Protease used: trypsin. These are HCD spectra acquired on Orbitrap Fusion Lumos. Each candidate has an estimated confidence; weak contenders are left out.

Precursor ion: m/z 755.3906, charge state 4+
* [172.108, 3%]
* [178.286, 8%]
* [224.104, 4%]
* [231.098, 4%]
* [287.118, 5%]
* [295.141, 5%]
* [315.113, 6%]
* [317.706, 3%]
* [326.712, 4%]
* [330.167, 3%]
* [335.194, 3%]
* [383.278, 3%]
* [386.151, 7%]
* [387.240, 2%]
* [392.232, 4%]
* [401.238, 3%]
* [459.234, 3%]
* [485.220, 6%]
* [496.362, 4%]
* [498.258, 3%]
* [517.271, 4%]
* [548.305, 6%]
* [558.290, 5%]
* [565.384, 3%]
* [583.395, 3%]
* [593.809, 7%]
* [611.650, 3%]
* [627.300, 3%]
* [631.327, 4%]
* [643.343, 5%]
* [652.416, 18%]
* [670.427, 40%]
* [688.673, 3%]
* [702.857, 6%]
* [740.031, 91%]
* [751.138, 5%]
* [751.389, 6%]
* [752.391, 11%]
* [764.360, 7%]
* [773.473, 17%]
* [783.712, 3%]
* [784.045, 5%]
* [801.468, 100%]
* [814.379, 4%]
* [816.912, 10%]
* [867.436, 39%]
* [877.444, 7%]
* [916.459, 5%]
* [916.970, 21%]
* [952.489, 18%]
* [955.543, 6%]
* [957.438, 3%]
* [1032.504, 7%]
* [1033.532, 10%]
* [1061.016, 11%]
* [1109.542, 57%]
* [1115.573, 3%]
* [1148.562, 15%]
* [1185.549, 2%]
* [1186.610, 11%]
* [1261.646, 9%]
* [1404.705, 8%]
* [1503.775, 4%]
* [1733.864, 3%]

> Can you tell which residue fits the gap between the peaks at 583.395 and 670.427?
A residue mass of 87.032, that of serine (S), matches the observed gap of 87.032.

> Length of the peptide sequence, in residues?
It has 27 residues.

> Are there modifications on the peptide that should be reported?
Yes. Mods: carbamidomethylation on C10 and methylation on E16.

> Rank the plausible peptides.
* RILLSSMPGC(+57.02)AVTEVE(+14.02)IDGVLHEYSTK - 90%

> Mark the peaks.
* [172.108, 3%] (none)
* [178.286, 8%] (none)
* [224.104, 4%] (none)
* [231.098, 4%] (int. TE)
* [287.118, 5%] (none)
* [295.141, 5%] (none)
* [315.113, 6%] (int. PGC(+57.02))
* [317.706, 3%] (none)
* [326.712, 4%] (b(6)-H2O^2)
* [330.167, 3%] (int. VTE)
* [335.194, 3%] (y(3))
* [383.278, 3%] (b(3))
* [386.151, 7%] (int. PGC(+57.02)A)
* [387.240, 2%] (none)
* [392.232, 4%] (b(7)-H2O^2)
* [401.238, 3%] (b(7)^2)
* [459.234, 3%] (none)
* [485.220, 6%] (int. PGC(+57.02)AV)
* [496.362, 4%] (b(4))
* [498.258, 3%] (y(4))
* [517.271, 4%] (y(9)^2)
* [548.305, 6%] (none)
* [558.290, 5%] (b(10)^2)
* [565.384, 3%] (b(5)-H2O)
* [583.395, 3%] (b(5))
* [593.809, 7%] (b(11)^2)
* [611.650, 3%] (y(16)^3)
* [627.300, 3%] (y(5))
* [631.327, 4%] (y(11)^2)
* [643.343, 5%] (b(12)^2)
* [652.416, 18%] (b(6)-H2O)
* [670.427, 40%] (b(6))
* [688.673, 3%] (y(18)^3)
* [702.857, 6%] (y(12)^2)
* [740.031, 91%] (y(20)^3)
* [751.138, 5%] (precursor-NH3^4)
* [751.389, 6%] (precursor-NH3^4 isotope)
* [752.391, 11%] (y(13)^2)
* [764.360, 7%] (y(6))
* [773.473, 17%] (a(7))
* [783.712, 3%] (y(21)^3)
* [784.045, 5%] (y(21)^3 isotope)
* [801.468, 100%] (b(7))
* [814.379, 4%] (none)
* [816.912, 10%] (y(14)^2)
* [867.436, 39%] (y(15)^2)
* [877.444, 7%] (y(7))
* [916.459, 5%] (none)
* [916.970, 21%] (y(16)^2)
* [952.489, 18%] (y(17)^2)
* [955.543, 6%] (b(9))
* [957.438, 3%] (none)
* [1032.504, 7%] (y(18)^2)
* [1033.532, 10%] (y(9))
* [1061.016, 11%] (y(19)^2)
* [1109.542, 57%] (y(20)^2)
* [1115.573, 3%] (b(10))
* [1148.562, 15%] (y(10))
* [1185.549, 2%] (none)
* [1186.610, 11%] (b(11))
* [1261.646, 9%] (y(11))
* [1404.705, 8%] (y(12))
* [1503.775, 4%] (y(13))
* [1733.864, 3%] (y(15))

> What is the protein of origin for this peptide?
DNA-directed RNA polymerase subunit alpha (rpoA, P0A7Z6), residues 45 to 71.

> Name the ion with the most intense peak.
That peak, m/z 801.468, is b(7): the first 7 residues (RILLSSM), charge 1+.